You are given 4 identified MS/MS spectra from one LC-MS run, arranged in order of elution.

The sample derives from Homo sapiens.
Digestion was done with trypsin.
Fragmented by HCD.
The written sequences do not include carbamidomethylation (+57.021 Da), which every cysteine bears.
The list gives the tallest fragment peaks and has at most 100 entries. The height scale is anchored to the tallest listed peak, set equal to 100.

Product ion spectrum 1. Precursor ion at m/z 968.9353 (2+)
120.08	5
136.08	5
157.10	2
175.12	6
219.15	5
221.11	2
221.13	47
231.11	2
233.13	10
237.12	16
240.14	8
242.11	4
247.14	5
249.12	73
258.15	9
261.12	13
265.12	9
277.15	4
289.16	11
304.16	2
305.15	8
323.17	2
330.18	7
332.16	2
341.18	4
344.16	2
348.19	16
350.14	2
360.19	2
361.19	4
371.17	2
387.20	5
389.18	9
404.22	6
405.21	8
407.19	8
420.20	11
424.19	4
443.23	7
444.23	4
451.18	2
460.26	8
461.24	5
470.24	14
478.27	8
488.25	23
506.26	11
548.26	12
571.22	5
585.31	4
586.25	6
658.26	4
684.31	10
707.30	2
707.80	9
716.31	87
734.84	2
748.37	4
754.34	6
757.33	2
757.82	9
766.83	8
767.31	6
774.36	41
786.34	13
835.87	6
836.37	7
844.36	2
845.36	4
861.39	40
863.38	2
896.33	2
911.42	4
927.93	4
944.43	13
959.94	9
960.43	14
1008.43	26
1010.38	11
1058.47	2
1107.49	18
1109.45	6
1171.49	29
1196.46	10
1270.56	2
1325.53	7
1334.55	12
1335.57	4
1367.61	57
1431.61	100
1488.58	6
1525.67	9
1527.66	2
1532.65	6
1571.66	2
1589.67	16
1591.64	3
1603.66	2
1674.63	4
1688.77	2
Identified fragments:
m/z 120.08: imm(F)
m/z 136.08: imm(Y)
m/z 157.10: VG internal
m/z 175.12: y1+
m/z 219.15: FV-CO internal
m/z 221.13: a2+
m/z 231.11: b2-H2O+
m/z 233.13: PY-CO internal
m/z 240.14: VGT-H2O internal
m/z 247.14: FV internal
m/z 249.12: b2+
m/z 258.15: VGT internal
m/z 261.12: PY internal
m/z 289.16: y2+
m/z 304.16: FVG internal
m/z 330.18: b3-H2O+
m/z 348.19: b3+
m/z 387.20: b4-H2O+
m/z 405.21: b4+
m/z 420.20: y3+
m/z 424.19: PYY internal
m/z 478.27: a5+
m/z 488.25: b5-H2O+
m/z 506.26: b5+
m/z 548.26: y4+
m/z 571.22: PYYM[Oxidation] internal
m/z 585.31: b6-H2O+
m/z 586.25: y9++
m/z 658.26: PYYM[Oxidation]S internal
m/z 684.31: y11-CH4SO++
m/z 707.30: y11-H2O++
m/z 707.80: y11-NH3++
m/z 716.31: y11++
m/z 734.84: y12-CH4SO++
m/z 748.37: b7-H2O+
m/z 757.33: y6-NH3+
m/z 757.82: y12-H2O++
m/z 766.83: y12++
m/z 774.36: y6+
m/z 786.34: y13-H2O++
m/z 835.87: y14-H2O++
m/z 836.37: y14-NH3++
m/z 844.36: y7-NH3+
m/z 861.39: y7+
m/z 944.43: y8-CH4SO+
m/z 959.94: precursor-H2O++
m/z 960.43: precursor-NH3++
m/z 1008.43: y8+
m/z 1058.47: b9-H2O+
m/z 1107.49: y9-CH4SO+
m/z 1171.49: y9+
m/z 1270.56: y10-CH4SO+
m/z 1334.55: y10+
m/z 1367.61: y11-CH4SO+
m/z 1431.61: y11+
m/z 1525.67: y13-CH4SO+
m/z 1532.65: y12+
m/z 1571.66: y13-H2O+
m/z 1589.67: y13+
Likeliest peptide: TFVGTPYYM[Oxidation]SPEQMNR
Est. probability: 99%
Modified residues: oxidation on M9
Chemical formula: C85H125N21O27S2
Theoretical neutral mass: 1935.8495 Da
From protein: Serine/threonine-protein kinase Nek2 (NEK2, P51955)
Position in protein: 175-190

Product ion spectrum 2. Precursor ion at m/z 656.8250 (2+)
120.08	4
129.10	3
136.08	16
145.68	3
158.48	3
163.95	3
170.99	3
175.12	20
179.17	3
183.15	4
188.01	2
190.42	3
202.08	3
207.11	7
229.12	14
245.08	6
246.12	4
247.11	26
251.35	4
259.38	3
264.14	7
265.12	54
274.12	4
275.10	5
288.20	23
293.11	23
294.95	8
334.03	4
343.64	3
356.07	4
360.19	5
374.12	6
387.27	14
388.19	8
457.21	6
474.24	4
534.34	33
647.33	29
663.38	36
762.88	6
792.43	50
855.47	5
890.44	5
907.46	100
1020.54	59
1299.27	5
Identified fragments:
m/z 120.08: imm(F)
m/z 136.08: imm(Y)
m/z 175.12: y1+
m/z 229.12: LD internal
m/z 245.08: DE internal
m/z 265.12: a2+
m/z 275.10: b2-H2O+
m/z 288.20: y2+
m/z 293.11: b2+
m/z 374.12: DEE internal
m/z 387.27: y3+
m/z 388.19: b3-H2O+
m/z 534.34: y4+
m/z 663.38: y5+
m/z 792.43: y6+
m/z 907.46: y7+
m/z 1020.54: y8+
Likeliest peptide: Q[Deamidated]YLDEEFVLR
Est. probability: 99%
Modified residues: deamidation on Q1
Chemical formula: C60H89N13O20
Theoretical neutral mass: 1311.6347 Da
From protein: Serine/threonine-protein kinase Nek2 (NEK2, P51955)
Position in protein: 106-115

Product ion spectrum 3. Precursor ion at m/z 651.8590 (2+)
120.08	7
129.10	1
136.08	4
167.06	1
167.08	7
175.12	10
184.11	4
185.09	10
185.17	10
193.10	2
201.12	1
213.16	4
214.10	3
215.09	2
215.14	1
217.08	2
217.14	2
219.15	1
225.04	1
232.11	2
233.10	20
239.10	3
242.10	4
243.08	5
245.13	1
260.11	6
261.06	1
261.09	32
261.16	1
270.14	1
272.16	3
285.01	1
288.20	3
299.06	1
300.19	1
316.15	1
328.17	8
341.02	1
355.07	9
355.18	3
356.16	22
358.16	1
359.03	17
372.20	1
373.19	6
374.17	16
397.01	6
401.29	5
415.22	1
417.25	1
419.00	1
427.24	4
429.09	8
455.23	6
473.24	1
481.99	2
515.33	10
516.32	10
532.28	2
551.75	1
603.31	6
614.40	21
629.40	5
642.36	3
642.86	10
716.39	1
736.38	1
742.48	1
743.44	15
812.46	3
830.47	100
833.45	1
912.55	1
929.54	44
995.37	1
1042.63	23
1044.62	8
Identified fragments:
m/z 175.12: y1+
m/z 185.17: LV-CO internal
m/z 213.16: LV internal
m/z 217.08: SE internal
m/z 217.14: ML-CO internal
m/z 233.10: a2+
m/z 243.08: b2-H2O+
m/z 245.13: ML internal
m/z 261.09: b2+
m/z 288.20: y2+
m/z 300.19: LVS internal
m/z 316.15: VSE internal
m/z 356.16: b3-H2O+
m/z 374.17: b3+
m/z 401.29: y3+
m/z 415.22: VSEV internal
m/z 455.23: b4-H2O+
m/z 515.33: y4+
m/z 614.40: y5+
m/z 642.86: precursor-H2O++
m/z 743.44: y6+
m/z 812.46: y7-H2O+
m/z 830.47: y7+
m/z 929.54: y8+
m/z 1042.63: y9+
Likeliest peptide: Q[Deamidated]MLVSEVNLLR
Est. probability: 98%
Modified residues: deamidation on Q1
Chemical formula: C56H99N15O18S
Theoretical neutral mass: 1301.7013 Da
From protein: Serine/threonine-protein kinase Nek2 (NEK2, P51955)
Position in protein: 50-60

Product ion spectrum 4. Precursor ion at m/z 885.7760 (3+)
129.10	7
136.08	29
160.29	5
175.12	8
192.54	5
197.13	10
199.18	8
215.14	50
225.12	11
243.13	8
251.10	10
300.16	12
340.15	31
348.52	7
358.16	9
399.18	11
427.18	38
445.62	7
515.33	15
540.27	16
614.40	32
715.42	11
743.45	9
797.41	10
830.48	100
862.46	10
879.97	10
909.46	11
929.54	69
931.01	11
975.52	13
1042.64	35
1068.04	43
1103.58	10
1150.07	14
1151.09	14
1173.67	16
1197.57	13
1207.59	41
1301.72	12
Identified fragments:
m/z 136.08: imm(Y)
m/z 175.12: y1+
m/z 215.14: a2+
m/z 225.12: b2-H2O+
m/z 243.13: b2+
m/z 340.15: b3-H2O+
m/z 358.16: b3+
m/z 515.33: y4+
m/z 614.40: y5+
m/z 715.42: y12++
m/z 743.45: y6+
m/z 830.48: y7+
m/z 879.97: y15++
m/z 929.54: y8+
m/z 1042.64: y9+
m/z 1068.04: y19++
m/z 1173.67: y10+
m/z 1301.72: y11+
Likeliest peptide: ELDYGSMTEAEKQMLVSEVNLLR
Est. probability: 99%
Modified residues: none
Chemical formula: C113H187N29O40S2
Theoretical neutral mass: 2654.2932 Da
From protein: Serine/threonine-protein kinase Nek2 (NEK2, P51955)
Position in protein: 38-60